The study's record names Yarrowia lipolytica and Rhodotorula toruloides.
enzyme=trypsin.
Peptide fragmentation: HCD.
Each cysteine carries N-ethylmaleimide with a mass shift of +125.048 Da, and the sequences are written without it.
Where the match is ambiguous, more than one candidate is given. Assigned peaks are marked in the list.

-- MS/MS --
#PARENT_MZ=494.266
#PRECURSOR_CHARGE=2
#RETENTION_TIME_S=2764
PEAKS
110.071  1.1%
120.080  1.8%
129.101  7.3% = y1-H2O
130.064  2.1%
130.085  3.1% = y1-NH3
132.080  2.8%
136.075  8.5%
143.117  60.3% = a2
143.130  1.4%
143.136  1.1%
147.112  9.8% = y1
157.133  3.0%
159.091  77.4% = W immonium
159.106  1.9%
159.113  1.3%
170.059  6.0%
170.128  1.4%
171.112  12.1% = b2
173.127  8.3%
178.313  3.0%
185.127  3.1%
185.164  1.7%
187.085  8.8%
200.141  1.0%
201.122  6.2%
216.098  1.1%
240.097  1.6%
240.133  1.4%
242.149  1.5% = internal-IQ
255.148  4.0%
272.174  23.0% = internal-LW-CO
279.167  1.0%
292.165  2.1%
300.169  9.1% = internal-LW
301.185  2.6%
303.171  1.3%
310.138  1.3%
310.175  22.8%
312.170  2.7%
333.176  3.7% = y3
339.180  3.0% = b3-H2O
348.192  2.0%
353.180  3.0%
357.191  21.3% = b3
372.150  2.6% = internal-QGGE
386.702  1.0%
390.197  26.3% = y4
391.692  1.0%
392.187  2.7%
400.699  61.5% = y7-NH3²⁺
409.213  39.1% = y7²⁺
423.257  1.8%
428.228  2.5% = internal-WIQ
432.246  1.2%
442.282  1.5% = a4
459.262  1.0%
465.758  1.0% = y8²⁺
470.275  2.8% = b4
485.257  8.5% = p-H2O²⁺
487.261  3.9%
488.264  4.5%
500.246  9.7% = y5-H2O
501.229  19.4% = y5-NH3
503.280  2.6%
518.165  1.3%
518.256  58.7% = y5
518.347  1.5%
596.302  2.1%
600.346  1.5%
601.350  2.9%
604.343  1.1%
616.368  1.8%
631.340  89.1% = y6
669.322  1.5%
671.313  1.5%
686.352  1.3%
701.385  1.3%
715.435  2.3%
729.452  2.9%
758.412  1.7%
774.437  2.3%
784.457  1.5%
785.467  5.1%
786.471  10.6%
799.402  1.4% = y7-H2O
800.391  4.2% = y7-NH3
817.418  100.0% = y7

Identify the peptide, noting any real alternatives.
GLWIQGGEK
Estimated probability: 0.99

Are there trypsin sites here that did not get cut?
No site was missed.

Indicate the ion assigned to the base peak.
The peak at m/z 817.418 is the ion y7, which here means the last 7 residues (WIQGGEK), charge 1+.

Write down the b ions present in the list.
b2, b3 and b4.

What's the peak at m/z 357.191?
At m/z 357.191: b3, corresponding to the first 3 residues (GLW), charge 1+.